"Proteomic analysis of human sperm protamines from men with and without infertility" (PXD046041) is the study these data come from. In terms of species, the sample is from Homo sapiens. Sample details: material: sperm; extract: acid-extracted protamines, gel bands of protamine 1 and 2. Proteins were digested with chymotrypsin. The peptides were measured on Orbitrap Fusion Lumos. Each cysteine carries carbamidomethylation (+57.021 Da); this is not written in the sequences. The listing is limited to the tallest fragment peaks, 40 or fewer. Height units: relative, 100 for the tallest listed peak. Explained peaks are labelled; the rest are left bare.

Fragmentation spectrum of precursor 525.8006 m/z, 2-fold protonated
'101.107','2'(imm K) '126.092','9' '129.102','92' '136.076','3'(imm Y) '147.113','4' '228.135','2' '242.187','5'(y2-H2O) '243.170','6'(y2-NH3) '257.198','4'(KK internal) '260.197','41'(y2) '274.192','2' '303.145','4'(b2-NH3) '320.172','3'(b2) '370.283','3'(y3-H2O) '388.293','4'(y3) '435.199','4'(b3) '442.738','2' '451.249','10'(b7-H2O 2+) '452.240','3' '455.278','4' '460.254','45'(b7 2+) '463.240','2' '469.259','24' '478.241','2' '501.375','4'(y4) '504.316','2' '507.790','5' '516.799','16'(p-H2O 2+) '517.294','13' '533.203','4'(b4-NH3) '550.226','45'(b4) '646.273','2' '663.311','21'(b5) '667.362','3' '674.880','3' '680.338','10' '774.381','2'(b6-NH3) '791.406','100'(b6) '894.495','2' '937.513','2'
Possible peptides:
  YRDDLKKL - 0.99
Modifications: none
Formula: C47H79N13O14
Source protein: Protein S100-A8 (S100A8, P05109)
Location: 30-37
Protein's organism: Homo sapiens
Order not fixed by the main ion series: Y1-R2